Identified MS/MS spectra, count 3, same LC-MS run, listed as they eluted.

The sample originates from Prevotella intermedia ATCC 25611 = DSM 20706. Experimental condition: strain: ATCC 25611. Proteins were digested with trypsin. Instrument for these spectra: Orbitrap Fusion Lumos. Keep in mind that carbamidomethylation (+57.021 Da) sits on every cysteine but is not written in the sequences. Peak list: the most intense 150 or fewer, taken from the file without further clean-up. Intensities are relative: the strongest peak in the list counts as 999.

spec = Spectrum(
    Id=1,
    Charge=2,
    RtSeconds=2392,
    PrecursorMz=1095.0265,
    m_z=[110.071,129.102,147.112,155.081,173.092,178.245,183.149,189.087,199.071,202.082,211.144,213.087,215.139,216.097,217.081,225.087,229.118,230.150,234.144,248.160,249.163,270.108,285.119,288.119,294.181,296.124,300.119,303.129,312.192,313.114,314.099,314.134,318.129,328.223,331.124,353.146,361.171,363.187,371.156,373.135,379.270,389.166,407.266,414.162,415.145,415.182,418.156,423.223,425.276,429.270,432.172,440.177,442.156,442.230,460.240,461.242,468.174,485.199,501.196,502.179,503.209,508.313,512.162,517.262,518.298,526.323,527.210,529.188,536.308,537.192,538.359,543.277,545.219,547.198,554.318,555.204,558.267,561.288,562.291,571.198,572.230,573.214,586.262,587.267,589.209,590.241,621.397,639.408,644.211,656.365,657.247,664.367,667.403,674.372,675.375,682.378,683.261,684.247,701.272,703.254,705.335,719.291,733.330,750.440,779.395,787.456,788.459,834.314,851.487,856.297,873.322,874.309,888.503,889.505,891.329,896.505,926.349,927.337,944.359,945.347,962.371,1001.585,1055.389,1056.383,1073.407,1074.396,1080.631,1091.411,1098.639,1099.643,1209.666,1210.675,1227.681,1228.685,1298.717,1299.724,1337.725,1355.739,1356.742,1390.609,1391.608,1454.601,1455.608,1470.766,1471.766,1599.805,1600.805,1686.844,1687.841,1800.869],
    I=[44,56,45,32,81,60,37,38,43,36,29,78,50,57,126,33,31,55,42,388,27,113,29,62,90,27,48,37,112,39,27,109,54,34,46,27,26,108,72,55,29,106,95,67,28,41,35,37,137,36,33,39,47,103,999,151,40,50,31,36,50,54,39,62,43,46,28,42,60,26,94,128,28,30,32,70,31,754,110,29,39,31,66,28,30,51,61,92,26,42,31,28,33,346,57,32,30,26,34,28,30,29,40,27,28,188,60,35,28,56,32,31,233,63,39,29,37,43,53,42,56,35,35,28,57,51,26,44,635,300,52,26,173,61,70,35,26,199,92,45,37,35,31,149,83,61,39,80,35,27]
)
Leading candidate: ATDTNSEDGAEPITIITPDTK - 99%
Calculated mass: 2188.0383 Da
Mass error: +0.1 ppm
Intensity explained: 79%
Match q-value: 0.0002
Termini: one end was not made by the enzyme
Fragment ions: y1-H2O = 129.102 | y1 = 147.112 | b2-H2O = 155.081 | b2 = 173.092 | internal-PI-CO = 183.149 | internal-TD-CO = 189.087 | internal-TD-H2O = 199.071 | internal-NS = 202.082 | internal-PI = 211.144 | internal-PD = 213.087 | internal-IT = 215.139 | internal-TN = 216.097 | internal-TD = 217.081 | y2-H2O = 230.150 | y2 = 248.160 | y2 13C = 249.163 | b3-H2O = 270.108 | internal-TNS-H2O = 285.119 | b3 = 288.119 | internal-PIT-H2O = 294.181 | internal-TPD-H2O = 296.124 | internal-TDT-H2O = 300.119 | internal-TNS = 303.129 | internal-PIT = 312.192 | internal-DTN-H2O = 313.114 | internal-TPD = 314.134 | internal-TDT = 318.129 | internal-ITI = 328.223 | internal-DTN = 331.124 | a4 = 361.171 | y3 = 363.187 | b4-H2O = 371.156 | internal-EDGA = 373.135 | b4 = 389.166 | internal-TPDT = 415.182 | internal-DTNS = 418.156 | internal-PITI = 425.276 | internal-TIIT = 429.270 | internal-TDTN = 432.172 | y4-H2O = 442.230 | y4 = 460.240 | y4 13C = 461.242 | b5-H2O = 485.199 | b5 = 503.209 | internal-PITII = 538.359 | y5-H2O = 543.277 | y5 = 561.288 | y5 13C = 562.291 | b6-H2O = 572.230 | b6-NH3 = 573.214 | b6 = 590.241 | internal-PITIIT = 639.408 | y6-H2O = 656.365 | y6 = 674.372 | y6 13C = 675.375 | b7-H2O = 701.272 | y7 = 787.456 | y7 13C = 788.459 | b8 = 834.314 | b9-H2O = 873.322 | b9-NH3 = 874.309 | y8 = 888.503 | y8 13C = 889.505 | b9 = 891.329 | b10-H2O = 944.359 | b10-NH3 = 945.347 | b10 = 962.371 | y9 = 1001.585 | b11-H2O = 1073.407 | y10-H2O = 1080.631 | b11 = 1091.411 | y10 = 1098.639 | y10 13C = 1099.643 | y11-H2O = 1209.666 | y11-H2O 13C = 1210.675 | y11 = 1227.681 | y11 13C = 1228.685 | y12 = 1298.717 | y12 13C = 1299.724 | y13-H2O = 1337.725 | y13 = 1355.739 | y13 13C = 1356.742 | y14 = 1470.766 | y14 13C = 1471.766 | y15 = 1599.805 | y15 13C = 1600.805 | y16 = 1686.844 | y16 13C = 1687.841 | y17 = 1800.869

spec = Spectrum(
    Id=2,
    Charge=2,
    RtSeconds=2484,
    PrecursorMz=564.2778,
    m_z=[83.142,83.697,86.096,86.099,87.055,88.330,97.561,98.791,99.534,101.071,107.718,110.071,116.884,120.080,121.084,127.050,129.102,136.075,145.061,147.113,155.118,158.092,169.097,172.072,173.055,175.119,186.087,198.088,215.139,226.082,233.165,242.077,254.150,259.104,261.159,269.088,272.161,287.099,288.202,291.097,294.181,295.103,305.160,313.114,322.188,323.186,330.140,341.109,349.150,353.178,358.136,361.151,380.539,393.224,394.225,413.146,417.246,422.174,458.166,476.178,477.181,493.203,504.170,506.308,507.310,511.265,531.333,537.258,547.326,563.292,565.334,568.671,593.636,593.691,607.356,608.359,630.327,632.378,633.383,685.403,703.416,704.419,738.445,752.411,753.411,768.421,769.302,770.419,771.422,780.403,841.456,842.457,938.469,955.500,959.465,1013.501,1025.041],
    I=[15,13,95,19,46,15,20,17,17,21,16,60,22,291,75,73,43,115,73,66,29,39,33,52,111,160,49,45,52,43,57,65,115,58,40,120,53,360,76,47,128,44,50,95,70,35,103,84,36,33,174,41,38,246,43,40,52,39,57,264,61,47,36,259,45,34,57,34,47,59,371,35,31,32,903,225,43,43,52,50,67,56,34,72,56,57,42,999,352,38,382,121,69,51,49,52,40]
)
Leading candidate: N(+0.98)GNAYTLAFR - 85%
Calculated mass: 1126.5407 Da
Mass error: +0.3 ppm
Intensity explained: 65%
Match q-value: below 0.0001
Fragment ions: imm(L/I) = 86.096 | imm(N) = 87.055 | imm(F) = 120.080 | imm(F) 13C = 121.084 | imm(Y) = 136.075 | a2 = 145.061 | y1-NH3 = 158.092 | internal-GN = 172.072 | b2 = 173.055 | y1 = 175.119 | internal-NA = 186.087 | internal-TL = 215.139 | a3 = 259.104 | b3-H2O = 269.088 | b3 = 287.099 | y2-NH3 = 305.160 | y2 = 322.188 | a4 = 330.140 | b4-NH3 = 341.109 | internal-NAY = 349.150 | b4 = 358.136 | y3 = 393.224 | y3 13C = 394.225 | b5-NH3 = 504.170 | y4 = 506.308 | y4 13C = 507.310 | y5 = 607.356 | y5 13C = 608.359 | y6-H2O = 752.411 | y6-H2O 13C = 753.411 | y6 = 770.419 | y6 13C = 771.422 | y7 = 841.456 | y7 13C = 842.457 | y8-NH3 = 938.469 | y8 = 955.500

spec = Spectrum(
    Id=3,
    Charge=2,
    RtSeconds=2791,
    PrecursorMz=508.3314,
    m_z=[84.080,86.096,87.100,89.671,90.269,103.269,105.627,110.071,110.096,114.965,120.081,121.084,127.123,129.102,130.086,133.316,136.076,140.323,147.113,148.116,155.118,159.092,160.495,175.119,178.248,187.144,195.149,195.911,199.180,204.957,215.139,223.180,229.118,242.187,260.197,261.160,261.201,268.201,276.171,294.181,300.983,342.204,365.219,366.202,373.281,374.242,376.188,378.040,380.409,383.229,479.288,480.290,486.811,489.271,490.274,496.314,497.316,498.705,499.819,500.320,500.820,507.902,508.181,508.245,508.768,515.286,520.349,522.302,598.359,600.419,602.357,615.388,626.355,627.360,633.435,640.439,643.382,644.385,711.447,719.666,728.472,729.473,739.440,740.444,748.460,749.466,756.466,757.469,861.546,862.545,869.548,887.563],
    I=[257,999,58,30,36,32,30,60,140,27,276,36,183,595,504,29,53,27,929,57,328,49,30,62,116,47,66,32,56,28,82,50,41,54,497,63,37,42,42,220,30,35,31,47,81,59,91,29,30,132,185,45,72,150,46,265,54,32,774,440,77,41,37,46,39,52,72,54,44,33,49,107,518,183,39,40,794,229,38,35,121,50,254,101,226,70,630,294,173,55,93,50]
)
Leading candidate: (+26.02)-KLDIFIIK - 90%
Calculated mass: 1014.6478 Da
Mass error: +0.5 ppm
Intensity explained: 85%
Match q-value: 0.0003
Fragment ions: imm(K-NH3) = 84.080 | imm(L/I) = 86.096 | imm(L/I) 13C = 87.100 | imm(F) = 120.081 | imm(F) 13C = 121.084 | a1 = 127.123 | y1-H2O = 129.102 | y1-NH3 = 130.086 | y1 = 147.113 | y1 13C = 148.116 | b1 = 155.118 | internal-LD = 229.118 | y2-H2O = 242.187 | y2 = 260.197 | internal-IF = 261.160 | y2 13C = 261.201 | b2 = 268.201 | internal-LDI = 342.204 | b3-H2O = 365.219 | b3-NH3 = 366.202 | y3 = 373.281 | internal-IFI = 374.242 | internal-DIF = 376.188 | b3 = 383.229 | b4-NH3 = 479.288 | b4-NH3 13C = 480.290 | internal-LDIF = 489.271 | internal-LDIF 13C = 490.274 | b4 = 496.314 | b4 13C = 497.316 | p-NH3²⁺ = 499.819 | p-NH3²⁺ 13C = 500.320 | p-NH3²⁺ 13C2 = 500.820 | y4 = 520.349 | a5 = 615.388 | b5-NH3 = 626.355 | b5-NH3 13C = 627.360 | y5 = 633.435 | b5 = 643.382 | b5 13C = 644.385 | a6 = 728.472 | a6 13C = 729.473 | b6-NH3 = 739.440 | b6-NH3 13C = 740.444 | y6 = 748.460 | y6 13C = 749.466 | b6 = 756.466 | b6 13C = 757.469 | y7 = 861.546 | y7 13C = 862.545 | b7 = 869.548